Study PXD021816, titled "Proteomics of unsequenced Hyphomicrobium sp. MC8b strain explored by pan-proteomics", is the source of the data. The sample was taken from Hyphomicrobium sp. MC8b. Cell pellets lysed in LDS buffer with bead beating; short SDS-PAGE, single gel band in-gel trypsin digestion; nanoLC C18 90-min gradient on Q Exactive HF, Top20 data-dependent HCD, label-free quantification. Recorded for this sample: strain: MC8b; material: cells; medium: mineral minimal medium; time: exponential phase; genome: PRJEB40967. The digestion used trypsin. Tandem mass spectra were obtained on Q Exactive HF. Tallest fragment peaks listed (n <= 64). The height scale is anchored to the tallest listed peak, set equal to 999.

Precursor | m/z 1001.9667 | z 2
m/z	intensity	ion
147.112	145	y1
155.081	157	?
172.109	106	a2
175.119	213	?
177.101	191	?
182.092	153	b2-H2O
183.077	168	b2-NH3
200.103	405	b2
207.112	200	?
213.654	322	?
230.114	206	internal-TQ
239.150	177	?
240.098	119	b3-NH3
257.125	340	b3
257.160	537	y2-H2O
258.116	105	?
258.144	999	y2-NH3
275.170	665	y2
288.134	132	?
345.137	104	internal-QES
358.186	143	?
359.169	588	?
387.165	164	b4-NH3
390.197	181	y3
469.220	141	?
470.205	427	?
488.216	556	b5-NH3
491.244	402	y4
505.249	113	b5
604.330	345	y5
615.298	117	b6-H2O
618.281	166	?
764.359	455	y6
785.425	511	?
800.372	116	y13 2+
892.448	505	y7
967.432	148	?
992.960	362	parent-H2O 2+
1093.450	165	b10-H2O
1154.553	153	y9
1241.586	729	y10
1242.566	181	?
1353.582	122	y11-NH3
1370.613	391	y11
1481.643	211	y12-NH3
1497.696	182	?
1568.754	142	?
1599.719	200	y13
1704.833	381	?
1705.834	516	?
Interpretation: QAGFTQESFDKC(cam)LTDQK
Estimated probability: 99%
Close rivals: none close
PTMs: carbamidomethylation on C12; Elemental formula: C85H131N23O31S; Theoretical neutral mass: 2001.9102 Da; Backbone bonds with an ion: 14 of 16; Order taken from the database: Q1-A2, F9-D10